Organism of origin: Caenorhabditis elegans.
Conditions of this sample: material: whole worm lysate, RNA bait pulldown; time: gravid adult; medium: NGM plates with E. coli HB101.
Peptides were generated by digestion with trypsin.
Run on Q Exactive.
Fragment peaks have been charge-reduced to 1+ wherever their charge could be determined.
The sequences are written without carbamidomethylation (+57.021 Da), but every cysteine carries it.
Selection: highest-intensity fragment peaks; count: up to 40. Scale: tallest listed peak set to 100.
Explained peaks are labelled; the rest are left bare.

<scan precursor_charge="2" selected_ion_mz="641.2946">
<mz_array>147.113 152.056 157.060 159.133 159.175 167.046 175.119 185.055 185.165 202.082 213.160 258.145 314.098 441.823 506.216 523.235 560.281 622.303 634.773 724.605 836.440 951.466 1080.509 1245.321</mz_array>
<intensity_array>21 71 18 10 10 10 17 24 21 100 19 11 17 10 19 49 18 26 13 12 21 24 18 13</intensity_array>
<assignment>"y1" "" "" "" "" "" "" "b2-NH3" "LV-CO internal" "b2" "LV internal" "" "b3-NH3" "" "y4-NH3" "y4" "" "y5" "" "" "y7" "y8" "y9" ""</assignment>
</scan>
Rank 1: SNEDTLVNMMK - high, 99%
Modified residues: none | Elemental formula: C51H88N14O20S2 | Theoretical neutral mass: 1280.5741 Da | Cleavages seen: 6 of 10 | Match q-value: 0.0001 | Precursor neutral mass: 1280.575 Da | Order taken from the database: S1-N2, T5-L6, N8-M10